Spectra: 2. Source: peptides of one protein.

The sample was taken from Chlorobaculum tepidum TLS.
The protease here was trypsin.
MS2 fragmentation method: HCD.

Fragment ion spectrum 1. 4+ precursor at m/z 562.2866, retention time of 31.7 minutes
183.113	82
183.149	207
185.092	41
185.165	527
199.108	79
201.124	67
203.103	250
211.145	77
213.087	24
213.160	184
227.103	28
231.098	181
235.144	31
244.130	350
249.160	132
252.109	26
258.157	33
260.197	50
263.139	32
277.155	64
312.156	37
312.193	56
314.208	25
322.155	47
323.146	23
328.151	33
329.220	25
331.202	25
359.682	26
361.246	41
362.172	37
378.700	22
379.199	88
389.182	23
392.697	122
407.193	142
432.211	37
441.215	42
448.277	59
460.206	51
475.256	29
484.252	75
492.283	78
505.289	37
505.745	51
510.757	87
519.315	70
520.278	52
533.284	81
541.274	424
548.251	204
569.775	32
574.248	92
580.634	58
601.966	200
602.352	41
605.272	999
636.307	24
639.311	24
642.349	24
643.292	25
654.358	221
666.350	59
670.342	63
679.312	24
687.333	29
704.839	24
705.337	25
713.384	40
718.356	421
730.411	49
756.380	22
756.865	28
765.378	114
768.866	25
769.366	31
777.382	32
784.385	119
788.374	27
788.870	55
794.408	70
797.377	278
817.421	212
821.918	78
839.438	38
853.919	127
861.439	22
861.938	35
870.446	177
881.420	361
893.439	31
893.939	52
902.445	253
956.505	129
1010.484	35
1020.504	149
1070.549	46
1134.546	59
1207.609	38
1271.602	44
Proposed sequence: IVTEPLGGAHHNPEQM(+15.99)ASTLK 0.99
Annotation: 260.197 y2, 361.246 y3, 448.277 y4, 519.315 y5, 666.350 y6, 794.408 y7, 1020.504 y9, 510.757 y9^2, 1134.546 y10, 1271.602 y11, 636.307 y11^2, 704.839 y12^2, 768.866 y14^2, 797.377 y15^2, 853.919 y16^2, 902.445 y17^2, 601.966 y17^3, 213.160 b2, 314.208 b3, 602.352 y6-CH4SO, 730.411 y7-CH4SO, 777.382 y7-NH3, 956.505 y9-CH4SO, 1070.549 y10-CH4SO, 1207.609 y11-CH4SO, 765.378 y15-CH4SO^2, 788.374 y15-H2O^2, 788.870 y15-NH3^2, 821.918 y16-CH4SO^2, 870.446 y17-CH4SO^2, 893.439 y17-H2O^2, 893.939 y17-NH3^2, 718.356 b14-NH3^2, 185.165 a2, 323.146 int. GGAH, 328.151 int. TEP, 460.206 int. AHHN, 533.284 int. PLGGAH, 705.337 y12^2 13C, 769.366 y14^2 13C

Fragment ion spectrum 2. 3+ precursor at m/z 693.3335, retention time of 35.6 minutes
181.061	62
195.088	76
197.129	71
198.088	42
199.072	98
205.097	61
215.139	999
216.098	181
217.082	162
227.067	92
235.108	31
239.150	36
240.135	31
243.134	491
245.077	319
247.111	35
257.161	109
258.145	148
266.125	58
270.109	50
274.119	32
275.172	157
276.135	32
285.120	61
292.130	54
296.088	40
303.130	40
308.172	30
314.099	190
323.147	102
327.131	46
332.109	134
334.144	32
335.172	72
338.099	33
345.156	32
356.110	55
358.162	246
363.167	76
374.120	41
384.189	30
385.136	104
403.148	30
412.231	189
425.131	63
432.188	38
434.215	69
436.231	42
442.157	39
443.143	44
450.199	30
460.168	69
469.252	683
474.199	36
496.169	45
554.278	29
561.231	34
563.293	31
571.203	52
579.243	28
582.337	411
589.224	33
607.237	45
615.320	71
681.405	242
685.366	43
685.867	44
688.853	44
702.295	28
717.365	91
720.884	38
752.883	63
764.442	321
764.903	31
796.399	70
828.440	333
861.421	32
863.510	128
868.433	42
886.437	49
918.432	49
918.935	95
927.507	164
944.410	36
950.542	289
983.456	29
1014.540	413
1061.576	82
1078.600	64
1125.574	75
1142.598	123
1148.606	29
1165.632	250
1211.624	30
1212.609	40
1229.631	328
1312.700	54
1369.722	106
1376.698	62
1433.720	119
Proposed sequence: LEDESAGFSQSVM(+15.99)VIGHQK 0.99
Annotation: 275.172 y2, 412.231 y3, 469.252 y4, 582.337 y5, 681.405 y6, 828.440 y7, 927.507 y8, 1014.540 y9, 1142.598 y10, 1229.631 y11, 615.320 y11^2, 1376.698 y12, 688.853 y12^2, 1433.720 y13, 717.365 y13^2, 752.883 y14^2, 796.399 y15^2, 918.432 y17^2, 243.134 b2, 358.162 b3, 702.295 b7, 257.161 y2-H2O, 258.145 y2-NH3, 764.442 y7-CH4SO, 863.510 y8-CH4SO, 950.542 y9-CH4SO, 1078.600 y10-CH4SO, 1125.574 y10-NH3, 563.293 y10-NH3^2, 1165.632 y11-CH4SO, 1211.624 y11-H2O, 1212.609 y11-NH3, 1312.700 y12-CH4SO, 1369.722 y13-CH4SO, 685.366 y13-CH4SO^2, 720.884 y14-CH4SO^2, 886.437 y17-CH4SO^2, 215.139 a2, 195.088 int. GH, 198.088 int. SQ-H2O, 199.072 int. ES-H2O, 205.097 int. GF, 216.098 int. SQ, 217.082 int. ES, 227.067 int. ED-H2O, 235.108 int. FS, 245.077 int. ED, 247.111 int. VM(+15.99), 266.125 int. HQ, 274.119 int. GFS-H2O, 276.135 int. AGF, 285.120 int. SQS-H2O, 292.130 int. GFS, 303.130 int. SQS, 308.172 int. IGH, 314.099 int. DES-H2O, 323.147 int. GHQ, 332.109 int. DES, 334.144 int. SVM(+15.99), 345.156 int. FSQ-H2O, 356.110 int. EDE-H2O, 363.167 int. FSQ, 374.120 int. EDE, 403.148 int. DESA, 436.231 int. IGHQ, 450.199 int. FSQS, 685.867 y13-CH4SO^2 13C, 918.935 y17^2 13C

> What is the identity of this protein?
Acetyl-coenzyme A carboxylase carboxyl transferase subunit alpha (accA, Q8KG09).

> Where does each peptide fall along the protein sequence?
LEDESAGFSQSVMVIGHQK (114-132), IVTEPLGGAHHNPEQMASTLK (279-299).

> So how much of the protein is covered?
Coverage = 40/334 residues = 12%.